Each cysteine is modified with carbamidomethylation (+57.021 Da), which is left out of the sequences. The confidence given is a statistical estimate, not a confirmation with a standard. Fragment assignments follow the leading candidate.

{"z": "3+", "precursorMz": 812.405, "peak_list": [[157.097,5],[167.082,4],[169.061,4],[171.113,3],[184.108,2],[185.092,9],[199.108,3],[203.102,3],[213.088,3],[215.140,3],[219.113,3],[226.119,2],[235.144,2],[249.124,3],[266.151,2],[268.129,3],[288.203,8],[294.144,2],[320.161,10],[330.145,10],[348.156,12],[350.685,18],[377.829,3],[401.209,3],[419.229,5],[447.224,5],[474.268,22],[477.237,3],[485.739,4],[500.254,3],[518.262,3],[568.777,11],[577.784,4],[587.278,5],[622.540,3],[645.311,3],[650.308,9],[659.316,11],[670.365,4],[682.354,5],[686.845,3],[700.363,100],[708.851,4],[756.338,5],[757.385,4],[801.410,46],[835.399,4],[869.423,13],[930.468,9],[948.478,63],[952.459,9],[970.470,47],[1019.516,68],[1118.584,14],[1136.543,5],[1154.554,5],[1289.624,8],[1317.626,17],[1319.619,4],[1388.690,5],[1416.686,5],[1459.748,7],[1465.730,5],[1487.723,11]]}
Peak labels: 157.097 PS-28 internal, 167.082 PS-18 internal, 169.061 b2-17, 171.113 VA internal, 185.092 PS internal, 199.108 TP internal, 215.140 IT internal, 219.113 AF internal, 249.124 FT internal, 288.203 y2, 320.161 AFT internal, 330.145 PSY-18 internal, 348.156 PSY internal, 350.685 y6^2+, 401.209 y7^2+, 419.229 VAFT internal, 447.224 PSYV internal, 474.268 y4, 485.739 b9^2+, 518.262 PSYVA internal, 568.777 b11-18^2+, 577.784 b11^2+, 650.308 b12-18^2+, 659.316 b12^2+, 682.354 y6-18, 700.363 y6, 708.851 b13^2+, 756.338 b7, 801.410 y7, 869.423 b8, 930.468 y8-18, 948.478 y8, 952.459 b9-18, 970.470 b9, 1019.516 y9, 1118.584 y10, 1136.543 b11-18, 1154.554 b11, 1289.624 a12, 1317.626 b12, 1388.690 a13, 1416.686 b13, 1465.730 y13, 1487.723 b14
Possible sequences: {"ANDQGNRITPSYVAFTPEGERL": "secure, 99%"}
Modifications: none | Molecular formula: C105H163N31O36 | Theoretical neutral mass: 2434.1877 Da | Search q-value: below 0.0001 | Source protein: Endoplasmic reticulum chaperone BiP (Hspa5, P20029) | Protein positions: 55-76 | Species: Mus musculus | Precursor neutral mass: 2434.193 Da

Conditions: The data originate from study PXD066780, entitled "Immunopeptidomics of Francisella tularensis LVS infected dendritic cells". Take into account that no protease digestion was applied to these peptides. Instrument used: Q Exactive.